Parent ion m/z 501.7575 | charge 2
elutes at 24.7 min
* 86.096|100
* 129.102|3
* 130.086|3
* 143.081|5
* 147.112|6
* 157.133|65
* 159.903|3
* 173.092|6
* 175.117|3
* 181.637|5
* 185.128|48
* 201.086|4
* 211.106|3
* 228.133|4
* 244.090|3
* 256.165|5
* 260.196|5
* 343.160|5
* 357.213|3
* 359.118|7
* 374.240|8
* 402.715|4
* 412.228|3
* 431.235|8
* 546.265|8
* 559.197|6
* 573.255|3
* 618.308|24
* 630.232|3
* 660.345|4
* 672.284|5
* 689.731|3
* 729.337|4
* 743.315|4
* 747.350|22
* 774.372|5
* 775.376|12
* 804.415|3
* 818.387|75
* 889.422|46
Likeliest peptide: LAAEDENIK
Est. probability: 0.99
Mass error: -2.5 ppm
Matched intensity: 84%
Cleavages seen: 7 of 8
Fragment annotation: 86.096 imm L/I; 129.102 y1-H2O; 130.086 y1-NH3; 143.081 AA internal; 147.112 y1; 157.133 a2; 173.092 AE-CO internal; 185.128 b2; 201.086 AE internal; 228.133 NI internal; 244.090 EN internal; 256.165 b3; 260.196 y2; 357.213 y3-NH3; 359.118 DEN internal; 374.240 y3; 618.308 y5; 729.337 y6-H2O; 743.315 b7; 747.350 y6; 818.387 y7; 889.422 y8

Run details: The sample comes from Arabidopsis thaliana. The sample: genotype: DCS2 overexpression (YFP tag); treatment: immunoprecipitation bait DCS2 (YFP tag). enzyme=trypsin. Data were collected with HCD fragmentation on Orbitrap Fusion.